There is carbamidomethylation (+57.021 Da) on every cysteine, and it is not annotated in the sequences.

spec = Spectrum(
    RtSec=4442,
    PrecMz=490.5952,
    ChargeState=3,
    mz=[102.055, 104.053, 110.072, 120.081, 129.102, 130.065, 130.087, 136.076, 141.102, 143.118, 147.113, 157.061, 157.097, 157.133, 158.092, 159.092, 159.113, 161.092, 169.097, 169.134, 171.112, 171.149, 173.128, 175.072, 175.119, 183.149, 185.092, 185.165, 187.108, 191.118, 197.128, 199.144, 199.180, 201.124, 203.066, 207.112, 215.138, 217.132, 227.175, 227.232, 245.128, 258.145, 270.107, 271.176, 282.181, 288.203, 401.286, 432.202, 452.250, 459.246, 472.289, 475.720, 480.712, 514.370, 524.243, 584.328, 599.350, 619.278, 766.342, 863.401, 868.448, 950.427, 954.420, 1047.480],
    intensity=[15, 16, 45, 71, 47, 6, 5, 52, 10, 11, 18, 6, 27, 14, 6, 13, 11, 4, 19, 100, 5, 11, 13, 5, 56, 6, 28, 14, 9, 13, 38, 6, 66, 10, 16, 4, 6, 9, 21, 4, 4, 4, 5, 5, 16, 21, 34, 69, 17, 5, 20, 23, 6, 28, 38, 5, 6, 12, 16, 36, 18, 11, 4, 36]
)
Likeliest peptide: LLPVPSPFCHFR
Chance of being right: 99%
Bonds covered: 8 of 11
Order taken from the database: P3-V4, H10-F11
Identified fragments: 110.07 immonium H | 120.08 immonium F | 157.10 internal PS-28 | 158.09 y1-17 | 169.13 internal PV-28 | 175.12 y1 | 185.09 internal PS | 197.13 internal PV | 199.18 a2 | 217.13 internal PF-28 | 227.18 b2 | 245.13 internal PF | 432.20 y6^2 | 459.25 y3 | 475.72 y7^2 | 524.24 y8^2 | 619.28 y4 | 766.34 y5 | 863.40 y6 | 950.43 y7 | 1047.48 y8

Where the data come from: The sample under study is from Myxococcus xanthus DK 1622. Conditions of this sample: strain: DK1622 derivative. Proteins were subjected to digestion with trypsin. Acquired on Q Exactive.